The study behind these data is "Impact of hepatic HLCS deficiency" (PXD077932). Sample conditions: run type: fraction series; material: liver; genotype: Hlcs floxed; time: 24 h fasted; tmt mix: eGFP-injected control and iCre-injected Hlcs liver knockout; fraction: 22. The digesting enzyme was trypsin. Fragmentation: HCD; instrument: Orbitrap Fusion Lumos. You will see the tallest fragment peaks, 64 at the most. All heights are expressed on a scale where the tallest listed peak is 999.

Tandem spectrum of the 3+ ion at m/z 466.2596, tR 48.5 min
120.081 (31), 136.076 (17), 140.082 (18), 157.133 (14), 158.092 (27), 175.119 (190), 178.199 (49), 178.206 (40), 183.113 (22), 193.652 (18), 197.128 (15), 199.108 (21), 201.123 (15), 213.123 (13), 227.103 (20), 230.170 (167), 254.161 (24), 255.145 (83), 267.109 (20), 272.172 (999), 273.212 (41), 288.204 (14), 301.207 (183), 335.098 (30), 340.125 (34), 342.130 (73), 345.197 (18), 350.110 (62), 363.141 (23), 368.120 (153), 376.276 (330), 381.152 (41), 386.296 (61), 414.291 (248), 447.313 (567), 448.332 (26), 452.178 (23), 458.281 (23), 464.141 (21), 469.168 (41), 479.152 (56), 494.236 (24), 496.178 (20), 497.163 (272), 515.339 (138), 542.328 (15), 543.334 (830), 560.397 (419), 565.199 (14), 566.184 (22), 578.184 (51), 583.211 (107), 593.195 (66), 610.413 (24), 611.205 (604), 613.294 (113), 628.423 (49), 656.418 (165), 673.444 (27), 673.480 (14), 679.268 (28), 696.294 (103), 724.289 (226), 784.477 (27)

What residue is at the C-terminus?
R = arginine.

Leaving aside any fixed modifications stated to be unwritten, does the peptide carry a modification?
Yes. Modification(s): a TMT 6/10/11-plex tag on the N-terminus.

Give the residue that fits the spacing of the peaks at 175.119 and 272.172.
With a residue mass of 97.053, proline (P) matches the gap of 97.053.

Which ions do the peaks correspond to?
158.092,y1-NH3
175.119,y1
199.108,internal PE-CO
227.103,internal PE
230.170,tag ion
254.161,y2-H2O
255.145,y2-NH3
272.172,y2
273.212,a1
301.207,b1
342.130,internal PED
386.296,a2
414.291,b2
515.339,a3
543.334,b3
613.294,y5
628.423,a4
656.418,b4
784.477,b5

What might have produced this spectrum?
(tmt)-AIELQPEDPR, very strong, 99%

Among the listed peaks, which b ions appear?
b1, b2, b3, b4 and b5.

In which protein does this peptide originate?
Regulator of microtubule dynamics protein 3 (Rmdn3, Q3UJU9), residues 356 to 365.